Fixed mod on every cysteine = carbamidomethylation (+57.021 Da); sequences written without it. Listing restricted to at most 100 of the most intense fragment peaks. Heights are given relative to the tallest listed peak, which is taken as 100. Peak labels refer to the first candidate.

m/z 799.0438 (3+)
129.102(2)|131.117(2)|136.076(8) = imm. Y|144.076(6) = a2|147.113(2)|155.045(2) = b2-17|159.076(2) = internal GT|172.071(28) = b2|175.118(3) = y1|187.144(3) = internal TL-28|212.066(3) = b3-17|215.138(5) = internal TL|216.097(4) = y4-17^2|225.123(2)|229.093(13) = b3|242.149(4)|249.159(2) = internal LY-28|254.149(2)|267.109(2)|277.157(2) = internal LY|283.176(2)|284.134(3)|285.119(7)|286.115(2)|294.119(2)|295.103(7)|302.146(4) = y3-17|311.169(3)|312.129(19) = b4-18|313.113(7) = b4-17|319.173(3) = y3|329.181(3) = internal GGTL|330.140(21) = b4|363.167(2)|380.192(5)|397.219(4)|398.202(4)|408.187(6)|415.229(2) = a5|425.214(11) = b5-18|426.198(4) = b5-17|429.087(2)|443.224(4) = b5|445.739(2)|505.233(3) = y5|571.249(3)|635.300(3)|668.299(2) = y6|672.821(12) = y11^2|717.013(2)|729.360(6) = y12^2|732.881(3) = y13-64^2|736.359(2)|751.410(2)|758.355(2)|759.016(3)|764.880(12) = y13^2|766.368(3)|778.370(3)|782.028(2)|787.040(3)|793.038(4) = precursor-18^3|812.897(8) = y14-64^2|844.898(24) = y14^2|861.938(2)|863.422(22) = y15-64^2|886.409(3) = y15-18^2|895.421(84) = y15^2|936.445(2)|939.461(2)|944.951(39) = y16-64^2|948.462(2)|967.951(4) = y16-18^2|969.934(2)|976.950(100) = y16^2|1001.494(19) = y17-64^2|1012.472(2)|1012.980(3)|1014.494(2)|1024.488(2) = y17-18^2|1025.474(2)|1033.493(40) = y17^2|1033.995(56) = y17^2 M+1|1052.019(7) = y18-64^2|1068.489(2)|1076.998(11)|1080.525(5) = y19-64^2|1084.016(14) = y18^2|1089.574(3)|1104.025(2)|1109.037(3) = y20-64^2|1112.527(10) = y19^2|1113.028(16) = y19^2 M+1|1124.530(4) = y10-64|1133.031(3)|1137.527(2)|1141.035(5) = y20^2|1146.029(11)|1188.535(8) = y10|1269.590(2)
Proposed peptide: NGGTLYTCALRPM(+15.99)YIYGEGSR
Reliability: 0.99
Competing matches: none
Molecular formula: C103H159N29O33S2 | Monoisotopic mass: 2394.1097 Da | Mass error: -0.0 ppm | Cleavages seen: 15 of 20 | Species: Homo sapiens | Stretches of unproven order: P12-I15, G17-E18, G19-S20

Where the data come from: Organism(s): Homo sapiens. Experimental condition: clinical group: histologically normal; time: fetal; material: placenta; extract: SDS-PAGE gel protein fractionation; method: gel fractionation, LTQ Orbitrap Velos; fraction: 18. Enzyme used for proteolysis: trypsin. Fragmented using HCD.